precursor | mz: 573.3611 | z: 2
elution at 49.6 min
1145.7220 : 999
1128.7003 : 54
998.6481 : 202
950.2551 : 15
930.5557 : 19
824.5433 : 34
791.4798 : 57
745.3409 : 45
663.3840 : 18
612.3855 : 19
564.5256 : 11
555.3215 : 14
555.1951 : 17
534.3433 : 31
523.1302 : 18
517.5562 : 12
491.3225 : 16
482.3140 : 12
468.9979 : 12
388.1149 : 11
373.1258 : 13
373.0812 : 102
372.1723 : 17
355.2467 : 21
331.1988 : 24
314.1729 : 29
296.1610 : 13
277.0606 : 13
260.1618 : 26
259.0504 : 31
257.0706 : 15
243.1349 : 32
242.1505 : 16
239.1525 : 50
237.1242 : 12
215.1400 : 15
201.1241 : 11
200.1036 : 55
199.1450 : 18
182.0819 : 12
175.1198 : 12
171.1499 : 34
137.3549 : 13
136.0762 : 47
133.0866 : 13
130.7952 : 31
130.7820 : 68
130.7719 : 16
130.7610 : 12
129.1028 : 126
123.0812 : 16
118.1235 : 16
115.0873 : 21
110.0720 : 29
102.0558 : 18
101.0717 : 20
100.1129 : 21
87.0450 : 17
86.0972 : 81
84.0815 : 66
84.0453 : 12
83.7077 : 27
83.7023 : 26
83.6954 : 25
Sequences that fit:
1) VVRKEVIRF, strong
Modified residues: none | Elemental formula: C53H92N16O12 | Calculated monoisotopic mass: 1144.7081 Da | Bond coverage: 5 of 8 | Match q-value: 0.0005 | Precursor neutral mass: 1144.708 Da
Fragment matches: precursor (1145.7220), imm. L/I (86.0972), imm. K-NH3 (84.0815), y6 (791.4798), b7 (824.5433), a2 (171.1499), y4 (534.3433), b3 (355.2467), b5 (612.3855), y7-NH3 (930.5557), b2 (199.1450), y5 (663.3840), imm. E (102.0558), imm. E-H2O (84.0453), b8-NH3^2+ (482.3140)

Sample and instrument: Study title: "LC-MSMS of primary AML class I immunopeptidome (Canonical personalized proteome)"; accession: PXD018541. Sample organism: Homo sapiens. Recorded for this sample: material: leukemic blasts; clinical group: acute myeloid leukemia; extract: MHC class I peptides. These are peptides measured without any protease digest. Instrument = Q Exactive HF.